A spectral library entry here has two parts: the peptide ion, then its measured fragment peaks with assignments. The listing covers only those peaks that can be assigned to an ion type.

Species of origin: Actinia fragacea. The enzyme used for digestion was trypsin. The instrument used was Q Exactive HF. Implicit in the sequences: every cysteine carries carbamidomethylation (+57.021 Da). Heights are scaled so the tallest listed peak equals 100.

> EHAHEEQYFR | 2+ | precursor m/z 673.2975
101.071 7 Q immonium
110.071 40 H immonium
136.075 7 Y immonium
175.118 28 y1
181.107 6 int. HA-CO
209.102 19 int. HA
239.114 8 a2
249.097 52 b2-H2O
267.107 69 b2
320.134 19 b3-H2O
338.144 47 b3
457.192 11 b4-H2O
485.247 10 y3
504.727 46 y7++
540.246 18 y8++
608.772 24 y9++
613.306 16 y4
664.290 84 precursor-H2O++
742.347 34 y5
871.391 69 y6
1008.447 97 y7
1079.484 100 y8
P(correct): 99%